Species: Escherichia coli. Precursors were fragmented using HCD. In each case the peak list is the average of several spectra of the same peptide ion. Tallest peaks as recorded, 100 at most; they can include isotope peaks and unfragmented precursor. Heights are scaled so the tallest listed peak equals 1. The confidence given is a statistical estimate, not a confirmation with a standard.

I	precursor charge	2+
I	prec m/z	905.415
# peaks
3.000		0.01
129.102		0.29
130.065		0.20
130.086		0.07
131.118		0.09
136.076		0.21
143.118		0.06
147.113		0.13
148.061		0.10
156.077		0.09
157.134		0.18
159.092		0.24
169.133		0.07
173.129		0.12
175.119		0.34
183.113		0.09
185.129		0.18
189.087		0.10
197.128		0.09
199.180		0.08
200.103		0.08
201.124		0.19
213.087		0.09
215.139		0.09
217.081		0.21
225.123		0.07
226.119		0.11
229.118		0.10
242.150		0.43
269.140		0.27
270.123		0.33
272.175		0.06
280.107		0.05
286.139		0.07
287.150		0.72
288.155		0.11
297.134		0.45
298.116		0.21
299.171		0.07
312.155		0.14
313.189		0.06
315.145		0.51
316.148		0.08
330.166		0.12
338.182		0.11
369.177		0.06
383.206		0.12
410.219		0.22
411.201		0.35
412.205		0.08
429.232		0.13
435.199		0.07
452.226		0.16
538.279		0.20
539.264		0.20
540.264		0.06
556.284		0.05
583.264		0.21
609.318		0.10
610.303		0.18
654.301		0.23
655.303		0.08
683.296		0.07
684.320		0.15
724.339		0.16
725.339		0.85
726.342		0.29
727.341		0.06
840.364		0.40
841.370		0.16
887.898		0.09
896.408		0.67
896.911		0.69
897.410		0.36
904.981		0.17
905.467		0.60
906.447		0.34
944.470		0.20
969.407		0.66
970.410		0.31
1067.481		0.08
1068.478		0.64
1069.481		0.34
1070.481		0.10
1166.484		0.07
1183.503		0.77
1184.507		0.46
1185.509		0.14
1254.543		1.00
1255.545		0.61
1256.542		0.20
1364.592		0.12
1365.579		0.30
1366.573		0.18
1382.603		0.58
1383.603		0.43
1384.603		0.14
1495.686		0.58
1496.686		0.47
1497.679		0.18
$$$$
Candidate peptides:
1) QWLQADVEDAAMNYR - 99%
Mods: none
Formula: C78H116N22O26S
From protein: Maltodextrin glucosidase (malZ, P21517)
Residues whose order the peaks leave open: Q1-W2
Annotation: immonium Y 136.08, immonium W 159.09, y1 175.12, internal QA 200.10, internal VE-CO 201.12, internal VE 229.12, internal LQ 242.15, internal ADV 286.14, a2 287.15, a2 isotope 288.16, b2-H2O 297.13, b2-NH3 298.12, internal LQA 313.19, b2 315.15, b2 isotope 316.15, y2 338.18, b3-H2O 410.22, b3-NH3 411.20, b3-NH3 isotope 412.21, y3-NH3 435.20, y3 452.23, b4-H2O 538.28, b4-NH3 539.26, b4-NH3 isotope 540.26, b4 556.28, y4 583.26, b5-H2O 609.32, b5-NH3 610.30, y5 654.30, y5 isotope 655.30, y12-NH3++ 683.30, b6-H2O 724.34, y6 725.34, y6 isotope 726.34, y6 2nd isotope 727.34, y7 840.36, y7 isotope 841.37, prec-H2O++ 896.41, prec-H2O++ isotope 896.91, prec-H2O++ 2nd isotope 897.41, y8 969.41, y8 isotope 970.41, b9-H2O 1067.48, y9 1068.48, y9 isotope 1069.48, y9 2nd isotope 1070.48, y10-NH3 1166.48, y10 1183.50, y10 isotope 1184.51, y10 2nd isotope 1185.51, y11 1254.54, y11 isotope 1255.55, y11 2nd isotope 1256.54, y12-H2O 1364.59, y12-NH3 1365.58, y12-NH3 isotope 1366.57, y12 1382.60, y12 isotope 1383.60, y12 2nd isotope 1384.60, y13 1495.69, y13 isotope 1496.69, y13 2nd isotope 1497.68